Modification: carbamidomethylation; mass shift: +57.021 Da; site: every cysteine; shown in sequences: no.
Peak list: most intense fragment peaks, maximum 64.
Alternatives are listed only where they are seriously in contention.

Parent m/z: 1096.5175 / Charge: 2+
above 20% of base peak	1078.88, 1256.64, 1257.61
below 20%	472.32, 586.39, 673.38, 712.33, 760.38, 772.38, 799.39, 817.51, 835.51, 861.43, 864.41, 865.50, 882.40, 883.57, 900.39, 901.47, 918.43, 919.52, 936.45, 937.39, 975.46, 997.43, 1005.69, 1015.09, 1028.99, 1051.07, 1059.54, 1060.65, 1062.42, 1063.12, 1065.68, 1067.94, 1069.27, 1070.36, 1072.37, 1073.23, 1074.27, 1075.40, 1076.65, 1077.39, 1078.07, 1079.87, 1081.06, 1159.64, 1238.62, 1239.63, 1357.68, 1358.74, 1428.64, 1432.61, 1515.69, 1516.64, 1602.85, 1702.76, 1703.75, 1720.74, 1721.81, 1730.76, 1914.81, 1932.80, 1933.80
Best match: SSTSVQSSATPPSNTSSNPDIK
Match confidence: 0.99
Modifications: none
Molecular formula: C88H146N26O39
Monoisotopic mass: 2191.0240 Da
Mass error: -1.6 ppm
Backbone bonds with an ion: 14 of 21
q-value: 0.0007
Protein match: Transcriptional regulatory protein GAT1 (GAT1, P43574)
Precursor neutral mass: 2191.020 Da
Peak assignments:
y12 1256.64
y12 isotope 1257.61
b10-H2O 918.43
y13 1357.68
b10 936.45
b18 1720.74
y4 472.32
y14 1428.64
y16 1602.85
y12-H2O 1238.62
y13 isotope 1358.74
b20 1932.80
b9-H2O 817.51
y11 1159.64
b18-H2O 1702.76
b10 isotope 937.39
y15 1515.69
y7 760.38
b20 isotope 1933.80
b20-H2O 1914.81
y15 isotope 1516.64
y10 1062.42
y8 861.43
b18 isotope 1721.81
y6 673.38
y9 975.46
y5 586.39

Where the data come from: Material from Saccharomyces cerevisiae was analysed. The study seeks yeast proteins whose older copies are preferentially retained by mother cells at division, which may contribute to replicative aging. Virgin G1 cells were grown through one synchronized cycle while newly synthesized proteins were labelled with stable-isotope amino acids; mother and daughter cells were then separated and their proteomes analysed in three datasets, each fractionated. The sample: run type: fraction series; material: daughter cells; time: one synchronized cell cycle from virgin G1 cells; fraction: 9. The protease used was trypsin. Mass spectrometer: LTQ Orbitrap. The fragment scans are low resolution (about ±0.5 m/z).